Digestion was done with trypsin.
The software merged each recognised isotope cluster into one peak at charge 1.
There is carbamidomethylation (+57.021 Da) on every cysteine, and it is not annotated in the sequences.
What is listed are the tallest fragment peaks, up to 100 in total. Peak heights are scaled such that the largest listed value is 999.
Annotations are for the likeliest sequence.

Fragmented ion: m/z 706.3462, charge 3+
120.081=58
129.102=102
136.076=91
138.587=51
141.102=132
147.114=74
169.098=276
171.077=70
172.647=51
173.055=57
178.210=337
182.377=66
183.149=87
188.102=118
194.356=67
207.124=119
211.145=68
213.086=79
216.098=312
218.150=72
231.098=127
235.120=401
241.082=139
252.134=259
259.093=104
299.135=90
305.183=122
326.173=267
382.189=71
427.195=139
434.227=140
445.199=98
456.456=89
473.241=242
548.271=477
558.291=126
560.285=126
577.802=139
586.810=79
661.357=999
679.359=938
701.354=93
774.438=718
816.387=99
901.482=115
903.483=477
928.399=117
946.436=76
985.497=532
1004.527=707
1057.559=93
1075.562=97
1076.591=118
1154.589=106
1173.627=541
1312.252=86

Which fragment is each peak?
147.114 is y1 | 218.150 is y2 | 305.183 is y3 | 434.227 is y4 | 548.271 is y5 | 661.357 is y6 | 774.438 is y7 | 903.483 is y8 | 1004.527 is y9 | 1075.562 is y10 | 586.810 is y11++ | 216.098 is b2 | 445.199 is b4 | 558.291 is b5 | 816.387 is b7 | 129.102 is y1-H2O | 1057.559 is y10-H2O | 577.802 is y11-H2O++ | 299.135 is b3-H2O | 427.195 is b4-H2O | 928.399 is b8-NH3 | 188.102 is a2 | 141.102 is PA-CO internal | 169.098 is PA internal | 213.086 is TE-H2O internal | 231.098 is TE internal | 241.082 is EE-H2O internal | 259.093 is EE internal

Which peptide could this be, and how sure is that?
NTTQIEEEPATEILNESAK
Match confidence: 0.99

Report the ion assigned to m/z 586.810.
The ion at m/z 586.810 is y11++, corresponding to the last 11 residues (PATEILNESAK), charge 2+.